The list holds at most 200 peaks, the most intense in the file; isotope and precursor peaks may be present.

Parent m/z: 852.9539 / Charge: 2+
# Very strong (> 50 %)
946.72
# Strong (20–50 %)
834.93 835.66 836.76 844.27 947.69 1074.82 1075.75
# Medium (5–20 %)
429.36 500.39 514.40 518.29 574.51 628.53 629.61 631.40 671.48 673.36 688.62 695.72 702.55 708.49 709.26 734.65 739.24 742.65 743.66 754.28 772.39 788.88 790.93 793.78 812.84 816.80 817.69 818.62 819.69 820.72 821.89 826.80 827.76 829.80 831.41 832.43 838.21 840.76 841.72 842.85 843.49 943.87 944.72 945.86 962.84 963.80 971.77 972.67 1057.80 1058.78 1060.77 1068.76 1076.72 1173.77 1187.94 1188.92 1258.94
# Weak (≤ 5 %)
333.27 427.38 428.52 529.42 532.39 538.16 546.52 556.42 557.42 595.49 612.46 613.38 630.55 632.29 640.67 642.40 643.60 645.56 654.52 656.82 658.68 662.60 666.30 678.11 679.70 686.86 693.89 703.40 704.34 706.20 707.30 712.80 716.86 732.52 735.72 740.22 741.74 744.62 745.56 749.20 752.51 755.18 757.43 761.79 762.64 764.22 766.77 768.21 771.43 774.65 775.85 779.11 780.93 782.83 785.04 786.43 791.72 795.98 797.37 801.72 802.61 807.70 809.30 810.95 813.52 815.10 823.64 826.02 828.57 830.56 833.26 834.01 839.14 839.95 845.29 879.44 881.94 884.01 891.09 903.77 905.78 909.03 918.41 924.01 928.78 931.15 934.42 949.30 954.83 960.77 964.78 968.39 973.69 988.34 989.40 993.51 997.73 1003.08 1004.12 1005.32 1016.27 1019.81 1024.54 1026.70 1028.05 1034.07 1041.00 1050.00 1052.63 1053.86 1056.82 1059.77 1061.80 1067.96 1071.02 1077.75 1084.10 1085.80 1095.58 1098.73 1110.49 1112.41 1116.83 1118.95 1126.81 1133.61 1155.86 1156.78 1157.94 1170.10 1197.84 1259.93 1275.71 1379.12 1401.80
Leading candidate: EVSMALKPDLFEGLR
Confidence in the match: 0.99
Competing matches: none
PTMs: none; Chemical formula: C76H125N19O23S; Monoisotopic mass: 1703.8916 Da; Intensity explained: 30%; Cleavages seen: 8 of 14; Protein match: Mitochondrial import receptor subunit TOM40-1 (SELMODRAFT_180110, D8QNZ8); Location: 59-73; Species: Selaginella moellendorffii
Marked peaks: 734.65: y6; 946.72: y8; 1074.82: y9; 1187.94: y10; 1258.94: y11; 695.72: y12²⁺; 739.24: y13²⁺; 788.88: y14²⁺; 971.77: b9; 429.36: b4-H2O; 500.39: b5-H2O; 742.65: b7-NH3; 844.27: prec-H2O²⁺; 735.72: y6 iso1; 947.69: y8 iso1; 972.67: b9 iso1; 1075.75: y9 iso1; 1188.92: y10 iso1; 1259.93: y11 iso1

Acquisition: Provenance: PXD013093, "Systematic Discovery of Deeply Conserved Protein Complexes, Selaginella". Sample species: Selaginella moellendorffii. Experimental condition: run type: fraction series; material: green tissue; extract: native protein extract, size exclusion chromatography; fraction: SEC fraction 05. Digestion of the proteins employed trypsin. The measurements were made on Orbitrap Fusion Lumos. Low-resolution MS/MS; allow 0.5 m/z on fragment masses.